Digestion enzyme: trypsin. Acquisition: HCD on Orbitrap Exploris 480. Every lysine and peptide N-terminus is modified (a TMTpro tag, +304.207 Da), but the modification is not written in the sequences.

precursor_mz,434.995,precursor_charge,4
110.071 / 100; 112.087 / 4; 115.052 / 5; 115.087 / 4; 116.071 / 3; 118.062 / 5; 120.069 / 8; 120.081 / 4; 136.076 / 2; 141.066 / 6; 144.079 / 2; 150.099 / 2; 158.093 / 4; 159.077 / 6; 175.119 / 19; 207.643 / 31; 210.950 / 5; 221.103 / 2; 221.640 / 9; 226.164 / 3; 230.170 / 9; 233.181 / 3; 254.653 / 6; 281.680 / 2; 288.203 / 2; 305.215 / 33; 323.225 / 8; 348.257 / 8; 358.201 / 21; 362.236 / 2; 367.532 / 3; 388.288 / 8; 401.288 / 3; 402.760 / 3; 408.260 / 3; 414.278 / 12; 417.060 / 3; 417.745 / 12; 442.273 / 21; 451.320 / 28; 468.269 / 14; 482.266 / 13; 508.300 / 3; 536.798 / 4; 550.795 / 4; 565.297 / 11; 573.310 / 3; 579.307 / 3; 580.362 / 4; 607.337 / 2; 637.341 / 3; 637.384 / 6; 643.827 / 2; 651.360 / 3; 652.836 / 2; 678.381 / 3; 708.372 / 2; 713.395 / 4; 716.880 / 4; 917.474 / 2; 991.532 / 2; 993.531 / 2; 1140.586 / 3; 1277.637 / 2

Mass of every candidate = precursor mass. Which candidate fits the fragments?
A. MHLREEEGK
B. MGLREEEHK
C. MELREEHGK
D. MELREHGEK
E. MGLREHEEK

Select D (MELREHGEK). Tally of matched b and y ions: 8 for A, 4 for B, 8 for C, 13 for D and 6 for E.

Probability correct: 99%
Interpreted peaks: y1 451.320, y1++ 226.164, y2 580.362, y3 637.384, y8++ 651.360, b2 565.297, b3 678.381, b4++ 417.745, b5++ 482.266, b6++ 550.795, b6+++ 367.532, b7++ 579.307, b8++ 643.827, y2-H2O++ 281.680, b7-NH3 1140.586, a1 408.260, Imm-H 110.071, Imm-R-NH3 112.087, intact tag 305.215